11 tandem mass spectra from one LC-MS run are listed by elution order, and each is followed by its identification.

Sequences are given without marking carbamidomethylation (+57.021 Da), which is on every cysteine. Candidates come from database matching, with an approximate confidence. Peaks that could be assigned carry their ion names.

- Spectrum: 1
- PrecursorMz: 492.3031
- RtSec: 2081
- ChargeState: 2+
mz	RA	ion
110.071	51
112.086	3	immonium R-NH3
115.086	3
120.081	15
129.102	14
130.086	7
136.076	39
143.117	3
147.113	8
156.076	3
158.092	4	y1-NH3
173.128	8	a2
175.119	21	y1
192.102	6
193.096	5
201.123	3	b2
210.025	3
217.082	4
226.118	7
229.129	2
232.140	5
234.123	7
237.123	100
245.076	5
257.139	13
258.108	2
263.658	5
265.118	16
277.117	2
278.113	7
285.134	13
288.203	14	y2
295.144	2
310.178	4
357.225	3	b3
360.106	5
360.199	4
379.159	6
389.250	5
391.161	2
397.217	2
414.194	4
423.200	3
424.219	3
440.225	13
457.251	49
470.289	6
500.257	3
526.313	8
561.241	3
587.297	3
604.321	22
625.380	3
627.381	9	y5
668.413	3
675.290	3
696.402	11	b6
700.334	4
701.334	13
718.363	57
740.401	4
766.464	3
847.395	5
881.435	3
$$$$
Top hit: TVRPIEIR, fairly confident
Mass error: -0.7 ppm
Likely interfering peptide: HFFENYK, charge 2, m/z 492.73; its peaks: y1 147.11, b2 285.13, y2 310.18, y3 424.22, b4 561.24, b5 675.29, y5 700.33, y6 847.40

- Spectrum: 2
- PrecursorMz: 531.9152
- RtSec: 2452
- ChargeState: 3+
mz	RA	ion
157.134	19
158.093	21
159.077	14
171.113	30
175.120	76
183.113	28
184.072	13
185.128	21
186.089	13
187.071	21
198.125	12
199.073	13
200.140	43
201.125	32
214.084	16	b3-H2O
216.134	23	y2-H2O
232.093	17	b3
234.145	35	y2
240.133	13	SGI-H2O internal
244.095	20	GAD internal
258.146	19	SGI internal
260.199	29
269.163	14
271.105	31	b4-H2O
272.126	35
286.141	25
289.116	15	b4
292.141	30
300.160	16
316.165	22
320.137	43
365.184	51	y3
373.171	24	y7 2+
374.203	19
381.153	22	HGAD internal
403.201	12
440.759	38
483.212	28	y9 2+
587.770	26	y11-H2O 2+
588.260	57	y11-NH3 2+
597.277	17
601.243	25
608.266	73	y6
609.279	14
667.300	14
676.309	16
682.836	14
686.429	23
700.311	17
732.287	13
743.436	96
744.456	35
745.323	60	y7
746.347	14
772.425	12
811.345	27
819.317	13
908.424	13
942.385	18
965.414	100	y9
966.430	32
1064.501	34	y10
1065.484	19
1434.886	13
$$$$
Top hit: SGSGIQVGYHGADMSK, confident
Mass error: -1.0 ppm

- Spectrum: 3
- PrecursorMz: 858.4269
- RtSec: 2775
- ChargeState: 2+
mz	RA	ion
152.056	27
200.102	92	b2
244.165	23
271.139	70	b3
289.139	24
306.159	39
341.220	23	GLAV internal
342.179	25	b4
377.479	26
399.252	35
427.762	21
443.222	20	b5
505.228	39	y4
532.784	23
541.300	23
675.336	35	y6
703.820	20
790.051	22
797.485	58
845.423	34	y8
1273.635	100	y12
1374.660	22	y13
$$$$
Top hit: AQAATPTTEGLAVDENK, fairly confident
Mass error: +1.1 ppm

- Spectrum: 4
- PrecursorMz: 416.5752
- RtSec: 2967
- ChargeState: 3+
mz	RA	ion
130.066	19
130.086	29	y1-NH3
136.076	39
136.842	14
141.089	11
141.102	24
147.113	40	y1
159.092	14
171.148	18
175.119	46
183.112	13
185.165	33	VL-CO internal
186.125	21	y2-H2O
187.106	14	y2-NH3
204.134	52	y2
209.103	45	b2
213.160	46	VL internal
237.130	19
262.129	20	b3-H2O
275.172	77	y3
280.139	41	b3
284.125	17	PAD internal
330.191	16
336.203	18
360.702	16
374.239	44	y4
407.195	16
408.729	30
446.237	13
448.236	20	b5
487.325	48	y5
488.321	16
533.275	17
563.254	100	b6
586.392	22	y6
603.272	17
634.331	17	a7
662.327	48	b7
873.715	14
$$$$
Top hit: HAAPADVVLVAGK, confident
Mass error: +0.3 ppm

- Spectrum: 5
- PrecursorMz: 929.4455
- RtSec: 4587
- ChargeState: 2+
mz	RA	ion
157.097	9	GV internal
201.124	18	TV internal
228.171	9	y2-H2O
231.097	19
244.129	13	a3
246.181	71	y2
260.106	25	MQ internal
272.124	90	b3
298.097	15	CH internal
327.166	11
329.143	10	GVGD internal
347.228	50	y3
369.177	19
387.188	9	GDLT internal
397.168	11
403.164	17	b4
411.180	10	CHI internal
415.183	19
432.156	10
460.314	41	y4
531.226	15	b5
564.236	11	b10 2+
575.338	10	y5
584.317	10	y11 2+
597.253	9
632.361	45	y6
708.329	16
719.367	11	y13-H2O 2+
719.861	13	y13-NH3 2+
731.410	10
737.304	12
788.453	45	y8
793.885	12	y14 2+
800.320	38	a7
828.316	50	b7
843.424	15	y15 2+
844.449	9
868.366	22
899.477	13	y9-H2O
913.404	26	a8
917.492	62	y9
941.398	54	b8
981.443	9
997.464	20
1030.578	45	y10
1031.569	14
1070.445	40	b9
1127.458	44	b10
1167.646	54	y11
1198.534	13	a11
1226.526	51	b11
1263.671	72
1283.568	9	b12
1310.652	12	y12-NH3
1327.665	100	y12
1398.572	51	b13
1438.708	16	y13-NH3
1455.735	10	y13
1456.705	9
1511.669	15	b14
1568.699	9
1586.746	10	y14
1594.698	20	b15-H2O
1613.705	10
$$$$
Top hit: GDVMQCHIEGVGDLTVK, confident
Mass error: +0.2 ppm

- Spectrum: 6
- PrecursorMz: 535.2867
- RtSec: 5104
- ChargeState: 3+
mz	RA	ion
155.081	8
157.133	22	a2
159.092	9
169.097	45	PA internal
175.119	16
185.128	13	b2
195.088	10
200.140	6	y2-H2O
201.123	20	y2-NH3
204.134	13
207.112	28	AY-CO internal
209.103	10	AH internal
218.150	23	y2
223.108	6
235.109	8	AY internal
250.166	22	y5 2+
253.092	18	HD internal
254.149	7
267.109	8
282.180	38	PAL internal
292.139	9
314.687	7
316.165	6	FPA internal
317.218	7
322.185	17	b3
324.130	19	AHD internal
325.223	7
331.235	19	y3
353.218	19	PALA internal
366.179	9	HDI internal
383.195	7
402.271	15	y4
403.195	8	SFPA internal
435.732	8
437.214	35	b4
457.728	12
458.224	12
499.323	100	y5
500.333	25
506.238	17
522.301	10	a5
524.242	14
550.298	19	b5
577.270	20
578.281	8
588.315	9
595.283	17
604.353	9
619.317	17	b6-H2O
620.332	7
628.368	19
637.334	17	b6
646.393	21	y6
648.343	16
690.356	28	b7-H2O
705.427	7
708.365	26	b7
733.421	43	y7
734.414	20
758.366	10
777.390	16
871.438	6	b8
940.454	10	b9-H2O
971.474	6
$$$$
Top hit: IAHDISAYSFPALAK, confident
Mass error: -1.4 ppm

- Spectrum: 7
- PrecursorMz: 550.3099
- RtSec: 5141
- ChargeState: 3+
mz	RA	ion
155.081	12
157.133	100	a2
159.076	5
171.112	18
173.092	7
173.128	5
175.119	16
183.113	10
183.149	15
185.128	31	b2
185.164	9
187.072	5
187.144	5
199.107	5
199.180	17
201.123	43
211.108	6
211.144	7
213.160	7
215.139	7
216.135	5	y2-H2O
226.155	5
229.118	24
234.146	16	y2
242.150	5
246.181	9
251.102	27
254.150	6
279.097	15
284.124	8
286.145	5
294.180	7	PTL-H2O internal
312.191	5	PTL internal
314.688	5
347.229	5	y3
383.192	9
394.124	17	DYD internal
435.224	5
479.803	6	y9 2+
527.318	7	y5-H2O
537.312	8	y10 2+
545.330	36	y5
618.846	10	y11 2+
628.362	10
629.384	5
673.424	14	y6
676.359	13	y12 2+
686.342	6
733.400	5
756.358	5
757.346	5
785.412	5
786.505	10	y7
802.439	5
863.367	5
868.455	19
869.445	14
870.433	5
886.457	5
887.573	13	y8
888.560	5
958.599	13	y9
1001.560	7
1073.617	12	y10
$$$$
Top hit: ALIDYDATLKPTLSK, confident
Mass error: -0.3 ppm

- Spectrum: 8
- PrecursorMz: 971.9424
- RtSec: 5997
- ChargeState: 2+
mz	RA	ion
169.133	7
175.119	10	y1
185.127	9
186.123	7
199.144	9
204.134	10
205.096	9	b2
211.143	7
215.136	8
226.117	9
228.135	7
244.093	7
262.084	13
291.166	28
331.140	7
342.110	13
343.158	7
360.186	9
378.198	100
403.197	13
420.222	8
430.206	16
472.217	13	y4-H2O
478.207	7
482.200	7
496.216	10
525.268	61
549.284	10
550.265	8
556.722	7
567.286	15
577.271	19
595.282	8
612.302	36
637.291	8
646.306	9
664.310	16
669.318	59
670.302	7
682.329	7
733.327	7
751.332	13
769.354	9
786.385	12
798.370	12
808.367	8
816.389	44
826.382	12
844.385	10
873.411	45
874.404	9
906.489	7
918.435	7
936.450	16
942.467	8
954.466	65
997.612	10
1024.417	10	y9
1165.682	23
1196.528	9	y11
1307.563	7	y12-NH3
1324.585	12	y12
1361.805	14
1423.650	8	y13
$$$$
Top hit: GFDSLVQTATGFNDDEAR, fairly confident
Mass error: -0.1 ppm

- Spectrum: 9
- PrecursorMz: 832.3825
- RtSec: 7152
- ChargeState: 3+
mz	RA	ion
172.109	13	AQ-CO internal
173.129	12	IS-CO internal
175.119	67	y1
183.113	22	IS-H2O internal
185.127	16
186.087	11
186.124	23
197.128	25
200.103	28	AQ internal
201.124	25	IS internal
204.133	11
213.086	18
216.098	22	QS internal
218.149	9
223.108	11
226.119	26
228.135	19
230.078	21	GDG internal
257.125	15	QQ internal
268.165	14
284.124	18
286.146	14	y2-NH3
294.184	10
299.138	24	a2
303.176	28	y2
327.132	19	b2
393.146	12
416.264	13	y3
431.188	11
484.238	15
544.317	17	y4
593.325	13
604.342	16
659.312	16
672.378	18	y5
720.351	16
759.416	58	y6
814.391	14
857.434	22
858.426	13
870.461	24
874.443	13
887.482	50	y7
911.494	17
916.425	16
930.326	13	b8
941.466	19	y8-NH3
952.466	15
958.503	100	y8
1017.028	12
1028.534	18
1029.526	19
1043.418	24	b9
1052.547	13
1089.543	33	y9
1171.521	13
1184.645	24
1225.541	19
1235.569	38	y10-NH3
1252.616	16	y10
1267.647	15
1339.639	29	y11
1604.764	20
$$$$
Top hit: YYGDGCVDLISYMAQSQQIQR, confident
Mass error: -0.0 ppm

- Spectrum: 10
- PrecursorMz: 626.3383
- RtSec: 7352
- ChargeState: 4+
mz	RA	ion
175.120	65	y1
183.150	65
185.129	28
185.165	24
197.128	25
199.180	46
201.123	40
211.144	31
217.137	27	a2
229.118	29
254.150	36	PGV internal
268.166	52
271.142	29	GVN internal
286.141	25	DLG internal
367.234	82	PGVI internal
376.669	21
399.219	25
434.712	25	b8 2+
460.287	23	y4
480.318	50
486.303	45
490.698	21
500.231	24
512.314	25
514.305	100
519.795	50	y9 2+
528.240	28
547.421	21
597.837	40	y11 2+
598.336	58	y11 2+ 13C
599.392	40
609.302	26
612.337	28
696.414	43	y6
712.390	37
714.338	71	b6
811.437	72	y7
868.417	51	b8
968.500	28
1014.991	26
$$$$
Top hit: MIFHANPGVIDLGVNIDHVATLR, fairly confident
Mass error: +1.1 ppm

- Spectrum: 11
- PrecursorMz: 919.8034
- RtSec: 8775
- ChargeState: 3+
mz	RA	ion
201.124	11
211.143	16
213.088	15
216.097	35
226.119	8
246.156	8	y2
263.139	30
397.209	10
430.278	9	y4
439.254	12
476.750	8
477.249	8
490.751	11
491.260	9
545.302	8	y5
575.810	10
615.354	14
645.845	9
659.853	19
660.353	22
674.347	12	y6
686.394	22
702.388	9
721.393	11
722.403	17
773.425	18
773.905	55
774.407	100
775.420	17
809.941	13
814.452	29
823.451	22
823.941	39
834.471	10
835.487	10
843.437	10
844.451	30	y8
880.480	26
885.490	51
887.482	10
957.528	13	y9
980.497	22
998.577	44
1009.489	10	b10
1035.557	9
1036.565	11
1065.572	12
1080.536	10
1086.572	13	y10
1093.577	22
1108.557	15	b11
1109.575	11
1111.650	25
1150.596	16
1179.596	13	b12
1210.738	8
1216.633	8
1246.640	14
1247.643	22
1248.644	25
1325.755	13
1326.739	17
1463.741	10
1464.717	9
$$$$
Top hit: VADLHSLESGVAVTYEEIAVEDLAAR, fairly confident
Mass error: +0.5 ppm

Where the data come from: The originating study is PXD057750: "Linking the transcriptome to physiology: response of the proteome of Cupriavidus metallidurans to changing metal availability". Species of origin: Cupriavidus metallidurans CH34. Experimental condition: medium: Tris-buffered mineral salt medium with sodium gluconate. The digesting enzyme was trypsin. MS instrument: Orbitrap Exploris 480 | fragmentation: HCD.